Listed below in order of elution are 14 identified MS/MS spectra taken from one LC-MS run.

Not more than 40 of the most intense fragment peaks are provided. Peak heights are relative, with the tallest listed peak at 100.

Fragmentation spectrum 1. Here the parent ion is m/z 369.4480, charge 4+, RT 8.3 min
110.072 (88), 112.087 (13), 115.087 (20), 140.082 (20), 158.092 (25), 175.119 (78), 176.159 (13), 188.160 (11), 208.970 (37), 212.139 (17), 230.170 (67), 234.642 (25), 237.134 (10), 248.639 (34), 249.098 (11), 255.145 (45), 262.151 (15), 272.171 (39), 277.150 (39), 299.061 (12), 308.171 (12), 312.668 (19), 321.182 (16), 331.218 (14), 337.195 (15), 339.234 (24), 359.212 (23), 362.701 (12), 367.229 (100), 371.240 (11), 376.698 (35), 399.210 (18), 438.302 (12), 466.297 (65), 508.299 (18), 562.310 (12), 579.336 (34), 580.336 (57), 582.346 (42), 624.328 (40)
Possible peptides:
1. [+229.1629]-EHGAQVPQHSR (confidence 99%)
Assignments: imm H = 110.072 | y1 = 175.119 | cleaved tag = 230.170 | b4 = 624.328 | b3^2 = 277.150 | b5^2 = 376.698 | b2^2 = 248.639 | y1-NH3 = 158.092 | b1 = 359.212 | b4^2 = 312.668 | y3 = 399.210 | y2 = 262.151 | a1 = 331.218 | imm R-NH3 = 112.087

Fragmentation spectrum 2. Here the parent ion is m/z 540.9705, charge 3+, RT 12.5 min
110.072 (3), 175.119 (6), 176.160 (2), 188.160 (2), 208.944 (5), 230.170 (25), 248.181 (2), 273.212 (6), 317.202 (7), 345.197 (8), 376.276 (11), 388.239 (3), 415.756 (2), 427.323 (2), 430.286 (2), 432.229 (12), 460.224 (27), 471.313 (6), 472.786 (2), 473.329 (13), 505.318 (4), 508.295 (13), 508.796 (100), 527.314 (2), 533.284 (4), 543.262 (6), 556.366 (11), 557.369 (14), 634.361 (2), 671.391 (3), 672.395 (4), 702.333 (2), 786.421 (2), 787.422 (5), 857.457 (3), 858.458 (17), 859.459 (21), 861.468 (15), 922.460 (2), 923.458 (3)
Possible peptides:
1. [+229.1629]-RSAVNTEEEK[+229.1629] (confidence 90%)
Assignments: cleaved tag = 230.170 | y1 = 376.276 | y2 = 505.318 | b3-NH3 = 527.314 | y3 = 634.361

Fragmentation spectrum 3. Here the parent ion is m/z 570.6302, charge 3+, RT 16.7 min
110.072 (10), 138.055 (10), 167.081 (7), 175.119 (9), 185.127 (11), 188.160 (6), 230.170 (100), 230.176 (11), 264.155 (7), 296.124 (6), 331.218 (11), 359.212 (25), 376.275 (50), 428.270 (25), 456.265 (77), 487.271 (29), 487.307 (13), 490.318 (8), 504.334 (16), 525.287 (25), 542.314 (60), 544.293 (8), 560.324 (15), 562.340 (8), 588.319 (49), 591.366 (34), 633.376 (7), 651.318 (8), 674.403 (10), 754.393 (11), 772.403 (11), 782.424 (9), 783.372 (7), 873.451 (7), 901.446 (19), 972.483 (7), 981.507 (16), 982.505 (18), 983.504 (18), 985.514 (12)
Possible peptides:
1. [+229.1629]-EQTPSEAM[+15.9949]SQK[+229.1629] (confidence 99%)
Assignments: cleaved tag = 230.170 | y1 = 376.275 | b3 = 588.319 | y3 = 591.366 | b2 = 487.271 | b1 = 359.212 | b6 = 901.446 | y2 = 504.334 | a3 = 560.324 | y2-NH3 = 487.307 | b5 = 772.403 | b5-H2O = 754.393 | a1 = 331.218 | y4-CH4SO = 674.403 | a6 = 873.451 | b7 = 972.483

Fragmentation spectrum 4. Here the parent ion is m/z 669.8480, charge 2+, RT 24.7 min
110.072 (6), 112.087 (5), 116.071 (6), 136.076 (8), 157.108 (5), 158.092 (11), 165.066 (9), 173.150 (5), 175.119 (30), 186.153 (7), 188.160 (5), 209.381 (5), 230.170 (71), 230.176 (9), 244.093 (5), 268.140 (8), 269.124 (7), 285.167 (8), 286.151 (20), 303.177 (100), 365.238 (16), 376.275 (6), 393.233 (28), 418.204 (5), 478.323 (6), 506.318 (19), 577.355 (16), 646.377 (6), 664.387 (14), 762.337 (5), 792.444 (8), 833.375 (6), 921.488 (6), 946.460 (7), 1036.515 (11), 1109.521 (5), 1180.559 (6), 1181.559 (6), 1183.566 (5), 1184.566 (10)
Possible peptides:
1. [+229.1629]-YLASAGEDQR (confidence 99%)
Assignments: y2 = 303.177 | cleaved tag = 230.170 | y1 = 175.119 | b1 = 393.233 | y2-NH3 = 286.151 | b2 = 506.318 | a1 = 365.238 | b3 = 577.355 | b4 = 664.387 | y1-NH3 = 158.092 | b8 = 1036.515 | b6 = 792.444 | y2-H2O = 285.167 | imm Y = 136.076 | y9 = 946.460 | a2 = 478.323 | y8 = 833.375 | b4-H2O = 646.377 | b7 = 921.488 | y7 = 762.337 | imm R-NH3 = 112.087 | y1-H2O = 157.108 | y3 = 418.204 | int(DQ) = 244.093

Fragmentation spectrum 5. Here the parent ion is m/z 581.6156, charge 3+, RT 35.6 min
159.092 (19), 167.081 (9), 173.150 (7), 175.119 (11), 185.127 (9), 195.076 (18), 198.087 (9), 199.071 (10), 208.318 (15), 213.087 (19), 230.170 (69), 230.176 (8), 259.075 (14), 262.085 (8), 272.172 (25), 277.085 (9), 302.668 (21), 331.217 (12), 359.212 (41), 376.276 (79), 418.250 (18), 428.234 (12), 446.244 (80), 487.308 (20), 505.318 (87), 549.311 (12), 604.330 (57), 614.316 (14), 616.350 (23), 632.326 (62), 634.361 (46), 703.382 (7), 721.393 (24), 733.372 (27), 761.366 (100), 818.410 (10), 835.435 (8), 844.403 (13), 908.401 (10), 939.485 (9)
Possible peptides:
1. [+229.1629]-ESWEM[+15.9949]NSEEK[+229.1629] (confidence 99%)
Assignments: b4 = 761.366 | y2 = 505.318 | b2 = 446.244 | y1 = 376.276 | cleaved tag = 230.170 | b3 = 632.326 | a3 = 604.330 | y3 = 634.361 | b1 = 359.212 | a4 = 733.372 | y4 = 721.393 | y3-H2O = 616.350 | y2-H2O = 487.308 | imm W = 159.092 | a2 = 418.250 | int(EM[+15.9949]-H2O) = 259.075 | b3-H2O = 614.316 | b5-CH4SO = 844.403 | a1 = 331.217 | b2-H2O = 428.234 | b5 = 908.401 | y5-NH3 = 818.410 | int(EM[+15.9949]) = 277.085 | y5 = 835.435 | int(M[+15.9949]N) = 262.085 | y4-H2O = 703.382

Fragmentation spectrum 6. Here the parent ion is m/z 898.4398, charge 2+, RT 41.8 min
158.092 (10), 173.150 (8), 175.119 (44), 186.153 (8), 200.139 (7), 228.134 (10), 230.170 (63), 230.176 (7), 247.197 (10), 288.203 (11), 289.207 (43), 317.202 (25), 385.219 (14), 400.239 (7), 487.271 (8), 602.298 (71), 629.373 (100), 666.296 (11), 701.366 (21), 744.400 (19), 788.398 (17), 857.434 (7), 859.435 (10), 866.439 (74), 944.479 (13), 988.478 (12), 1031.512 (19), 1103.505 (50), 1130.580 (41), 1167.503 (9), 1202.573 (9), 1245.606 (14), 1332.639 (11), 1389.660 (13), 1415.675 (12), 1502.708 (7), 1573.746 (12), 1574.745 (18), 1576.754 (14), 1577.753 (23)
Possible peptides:
1. [+229.1629]-SM[+15.9949]SDVSAEDVQNLR (confidence 99%)
Assignments: y5 = 629.373 | precursor-CH4SO^2 = 866.439 | b4-CH4SO = 602.298 | cleaved tag = 230.170 | b9-CH4SO = 1103.505 | y1 = 175.119 | a1 = 289.207 | y10 = 1130.580 | b1 = 317.202 | b5-CH4SO = 701.366 | y6 = 744.400 | y9 = 1031.512 | b6-CH4SO = 788.398 | y11 = 1245.606 | y3-NH3 = 385.219 | y8 = 944.479 | y13-CH4SO = 1415.675 | b8-CH4SO = 988.478 | b4 = 666.296 | y12 = 1332.639 | y2 = 288.203 | int(VQ) = 228.134 | y1-NH3 = 158.092 | b7-CH4SO = 859.435 | b9 = 1167.503 | b10-CH4SO = 1202.573 | b3-CH4SO = 487.271 | b2-CH4SO = 400.239 | int(VQ-CO) = 200.139

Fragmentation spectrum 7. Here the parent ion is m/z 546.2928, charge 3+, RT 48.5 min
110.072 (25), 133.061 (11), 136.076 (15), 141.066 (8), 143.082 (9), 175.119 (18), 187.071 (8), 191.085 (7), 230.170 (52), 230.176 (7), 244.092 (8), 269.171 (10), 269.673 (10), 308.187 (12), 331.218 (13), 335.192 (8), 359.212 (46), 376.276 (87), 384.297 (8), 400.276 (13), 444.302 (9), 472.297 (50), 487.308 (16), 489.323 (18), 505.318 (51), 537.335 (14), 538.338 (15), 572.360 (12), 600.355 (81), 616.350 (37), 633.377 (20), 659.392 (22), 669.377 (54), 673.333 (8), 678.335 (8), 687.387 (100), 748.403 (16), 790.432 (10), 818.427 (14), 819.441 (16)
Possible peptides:
1. [+229.1629]-ELQSMADQEK[+229.1629] (confidence 99%)
Assignments: b4 = 687.387 | y1 = 376.276 | b3 = 600.355 | b4-H2O = 669.377 | cleaved tag = 230.170 | y2 = 505.318 | b2 = 472.297 | b1 = 359.212 | y3-NH3 = 616.350 | a4 = 659.392 | y3 = 633.377 | y4 = 748.403 | y5 = 819.441 | y2-H2O = 487.308 | b5 = 818.427 | a1 = 331.218 | a3 = 572.360 | y3-H2O^2 = 308.187 | a5 = 790.432 | a2 = 444.302 | int(AD) = 187.071 | int(DQ) = 244.092

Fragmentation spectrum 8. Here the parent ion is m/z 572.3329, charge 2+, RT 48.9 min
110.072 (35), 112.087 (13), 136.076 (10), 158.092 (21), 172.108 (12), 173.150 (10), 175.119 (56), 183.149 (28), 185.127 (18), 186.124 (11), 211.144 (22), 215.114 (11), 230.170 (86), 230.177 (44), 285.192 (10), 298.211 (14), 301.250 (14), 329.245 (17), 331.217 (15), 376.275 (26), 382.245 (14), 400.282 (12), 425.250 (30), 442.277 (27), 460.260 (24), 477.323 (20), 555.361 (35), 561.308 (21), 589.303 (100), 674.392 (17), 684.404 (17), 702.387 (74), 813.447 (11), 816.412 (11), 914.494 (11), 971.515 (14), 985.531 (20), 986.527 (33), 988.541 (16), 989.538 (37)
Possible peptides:
1. [+229.1629]-TEELPLGR (confidence 99%)
Assignments: b3 = 589.303 | cleaved tag = 230.170 | b4 = 702.387 | y1 = 175.119 | y5 = 555.361 | y4-NH3 = 425.250 | int(LP-CO) = 183.149 | y4 = 442.277 | b2 = 460.260 | int(LP) = 211.144 | a3 = 561.308 | y1-NH3 = 158.092 | a4 = 674.392 | y6 = 684.404 | b1 = 331.217 | imm R-NH3 = 112.087 | y2-NH3 = 215.114 | y7 = 813.447

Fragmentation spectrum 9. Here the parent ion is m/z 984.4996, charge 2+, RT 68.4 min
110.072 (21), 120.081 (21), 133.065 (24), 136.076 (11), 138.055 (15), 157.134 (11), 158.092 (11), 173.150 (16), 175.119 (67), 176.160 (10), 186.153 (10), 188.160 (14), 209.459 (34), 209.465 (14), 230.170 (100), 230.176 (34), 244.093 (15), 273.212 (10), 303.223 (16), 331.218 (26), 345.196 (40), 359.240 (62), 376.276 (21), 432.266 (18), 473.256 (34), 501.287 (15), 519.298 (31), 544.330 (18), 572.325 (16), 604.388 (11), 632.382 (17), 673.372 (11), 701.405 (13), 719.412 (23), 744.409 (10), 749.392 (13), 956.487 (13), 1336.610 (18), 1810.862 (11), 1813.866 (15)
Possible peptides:
1. [+229.1629]-TTSISAGNEEFQDAIR (confidence 99%)
Assignments: cleaved tag = 230.170 | y1 = 175.119 | y3 = 359.240 | b3 = 519.298 | b1 = 331.218 | b5 = 719.412 | imm F = 120.081 | y12 = 1336.610 | b2 = 432.266 | b4 = 632.382 | a1 = 303.223 | b3-H2O = 501.287 | b5-H2O = 701.405 | y6 = 749.392 | y1-NH3 = 158.092 | a4 = 604.388

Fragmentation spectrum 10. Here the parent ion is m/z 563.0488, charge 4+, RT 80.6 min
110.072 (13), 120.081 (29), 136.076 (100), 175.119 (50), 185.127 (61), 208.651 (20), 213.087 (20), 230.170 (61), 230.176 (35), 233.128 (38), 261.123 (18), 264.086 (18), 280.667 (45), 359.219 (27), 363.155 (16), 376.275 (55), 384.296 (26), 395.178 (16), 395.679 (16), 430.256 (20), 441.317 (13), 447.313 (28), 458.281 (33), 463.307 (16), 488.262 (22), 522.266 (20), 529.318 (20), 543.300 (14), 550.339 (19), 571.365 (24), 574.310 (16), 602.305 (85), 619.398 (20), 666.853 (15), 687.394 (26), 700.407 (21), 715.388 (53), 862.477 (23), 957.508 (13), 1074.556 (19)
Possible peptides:
1. [+229.1629]-PTTIEREFEELDTQRR (confidence 90%)
Assignments: cleaved tag = 230.170 | y1 = 175.119 | y4^2 = 280.667 | imm F = 120.081 | b3 = 529.318 | b9^2 = 666.853 | y4-NH3 = 543.300

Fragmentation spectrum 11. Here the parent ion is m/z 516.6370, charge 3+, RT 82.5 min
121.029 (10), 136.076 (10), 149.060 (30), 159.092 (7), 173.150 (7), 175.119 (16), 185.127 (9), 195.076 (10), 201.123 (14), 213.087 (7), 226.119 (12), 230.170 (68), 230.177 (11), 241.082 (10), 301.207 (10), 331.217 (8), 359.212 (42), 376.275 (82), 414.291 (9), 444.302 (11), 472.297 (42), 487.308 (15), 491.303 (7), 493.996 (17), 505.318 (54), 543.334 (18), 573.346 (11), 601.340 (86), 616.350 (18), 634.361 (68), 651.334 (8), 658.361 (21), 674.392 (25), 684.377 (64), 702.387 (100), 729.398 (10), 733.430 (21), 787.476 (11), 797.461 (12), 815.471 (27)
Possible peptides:
1. [+229.1629]-EIETLVEEK[+229.1629] (confidence 99%)
Assignments: b4 = 702.387 | b3 = 601.340 | y1 = 376.275 | y3 = 634.361 | cleaved tag = 230.170 | b4-H2O = 684.377 | y2 = 505.318 | b2 = 472.297 | b1 = 359.212 | b5 = 815.471 | a4 = 674.392 | y4 = 733.430 | y3-H2O = 616.350 | y2-H2O = 487.308 | b5-H2O = 797.461 | a5 = 787.476 | a2 = 444.302 | a3 = 573.346 | a1 = 331.217

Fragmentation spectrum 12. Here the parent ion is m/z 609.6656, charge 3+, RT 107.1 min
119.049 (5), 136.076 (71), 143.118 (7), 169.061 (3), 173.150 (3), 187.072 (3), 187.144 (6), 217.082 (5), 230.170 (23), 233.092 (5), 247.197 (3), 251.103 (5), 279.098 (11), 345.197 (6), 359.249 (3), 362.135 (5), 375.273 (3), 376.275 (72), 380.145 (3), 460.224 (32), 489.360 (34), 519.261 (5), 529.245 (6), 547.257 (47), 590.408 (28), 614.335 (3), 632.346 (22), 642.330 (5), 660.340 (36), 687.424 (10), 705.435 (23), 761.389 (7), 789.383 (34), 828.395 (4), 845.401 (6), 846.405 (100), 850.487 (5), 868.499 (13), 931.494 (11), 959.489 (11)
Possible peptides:
1. [+229.1629]-DDSIEGIYDTLK[+229.1629] (confidence 99%)
Assignments: b6 = 846.405 | y1 = 376.275 | imm Y = 136.076 | b3 = 547.257 | b4 = 660.340 | b5 = 789.383 | y2 = 489.360 | b2 = 460.224 | y3 = 590.408 | cleaved tag = 230.170 | y4 = 705.435 | a4 = 632.346 | y5 = 868.499 | int(YD) = 279.098 | b7 = 959.489 | a7 = 931.494 | y4-H2O = 687.424 | a5 = 761.389 | b1 = 345.197 | b3-H2O = 529.245 | a3 = 519.261 | int(YD-CO) = 251.103 | int(YDT-H2O) = 362.135 | b4-H2O = 642.330 | y5-H2O = 850.487 | int(DT) = 217.082 | b6-H2O = 828.395 | int(EG) = 187.072 | int(EG-H2O) = 169.061 | int(YDT) = 380.145 | y1-NH3 = 359.249

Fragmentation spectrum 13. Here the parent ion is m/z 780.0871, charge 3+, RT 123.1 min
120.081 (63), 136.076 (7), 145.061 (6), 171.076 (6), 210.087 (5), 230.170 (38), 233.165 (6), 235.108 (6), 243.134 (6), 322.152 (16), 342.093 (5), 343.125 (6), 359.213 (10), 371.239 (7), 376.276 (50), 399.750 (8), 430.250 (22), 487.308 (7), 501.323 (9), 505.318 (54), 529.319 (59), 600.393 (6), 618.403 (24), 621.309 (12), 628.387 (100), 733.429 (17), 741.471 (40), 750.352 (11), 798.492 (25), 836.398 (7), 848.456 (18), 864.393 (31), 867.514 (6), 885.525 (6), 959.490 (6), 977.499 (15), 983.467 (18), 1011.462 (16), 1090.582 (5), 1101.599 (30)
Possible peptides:
1. [+229.1629]-EAVVLGSTDFLEDDIEK[+229.1629] (confidence 99%)
Assignments: b4 = 628.387 | imm F = 120.081 | b3 = 529.319 | y2 = 505.318 | y1 = 376.276 | b5 = 741.471 | cleaved tag = 230.170 | b9 = 1101.599 | b6 = 798.492 | y3 = 618.403 | b2 = 430.250 | y5 = 848.456 | y4 = 733.429 | y6 = 977.499 | b1 = 359.213 | a3 = 501.323 | y2-H2O = 487.308 | b7-H2O = 867.514 | int(GS) = 145.061 | int(LE) = 243.134 | y3-H2O = 600.393 | y6-H2O = 959.490 | b7 = 885.525 | y7 = 1090.582

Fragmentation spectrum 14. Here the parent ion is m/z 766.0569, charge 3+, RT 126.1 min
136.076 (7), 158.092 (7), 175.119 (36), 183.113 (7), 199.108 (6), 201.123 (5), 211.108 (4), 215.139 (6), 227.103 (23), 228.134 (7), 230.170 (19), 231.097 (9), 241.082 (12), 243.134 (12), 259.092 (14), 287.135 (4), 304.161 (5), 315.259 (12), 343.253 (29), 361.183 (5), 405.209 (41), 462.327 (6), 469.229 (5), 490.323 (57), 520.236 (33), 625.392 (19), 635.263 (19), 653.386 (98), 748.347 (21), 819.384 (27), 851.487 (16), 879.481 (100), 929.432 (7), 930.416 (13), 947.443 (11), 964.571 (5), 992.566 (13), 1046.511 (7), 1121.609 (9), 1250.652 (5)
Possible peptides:
1. [+229.1629]-IFYPEIEEVQALDDTER (confidence 99%)
Assignments: b5 = 879.481 | b3 = 653.386 | b2 = 490.323 | y3 = 405.209 | y1 = 175.119 | y4 = 520.236 | b1 = 343.253 | y7 = 819.384 | int(PE) = 227.103 | y6 = 748.347 | a3 = 625.392 | y5 = 635.263 | cleaved tag = 230.170 | a5 = 851.487 | int(EE) = 259.092 | y8-NH3 = 930.416 | b6 = 992.566 | int(EI) = 243.134 | a1 = 315.259 | int(EE-H2O) = 241.082 | y8 = 947.443 | int(TE) = 231.097 | b7 = 1121.609 | y9 = 1046.511 | y8-H2O = 929.432 | int(VQ) = 228.134 | imm Y = 136.076 | y1-NH3 = 158.092 | int(PE-CO) = 199.108 | a2 = 462.327 | int(EI-CO) = 215.139 | b8 = 1250.652 | y2 = 304.161 | a6 = 964.571 | int(PEIE) = 469.229 | y2-NH3 = 287.135

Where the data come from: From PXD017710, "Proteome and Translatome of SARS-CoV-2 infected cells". Source species: Homo sapiens. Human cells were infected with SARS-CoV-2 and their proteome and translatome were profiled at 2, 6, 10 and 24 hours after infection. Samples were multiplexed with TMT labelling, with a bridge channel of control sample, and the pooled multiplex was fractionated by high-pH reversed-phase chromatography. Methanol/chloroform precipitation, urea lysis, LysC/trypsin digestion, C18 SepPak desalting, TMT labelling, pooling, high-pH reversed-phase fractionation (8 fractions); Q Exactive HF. Digestion of the proteins employed trypsin. MS instrument: Q Exactive HF | fragmentation: HCD.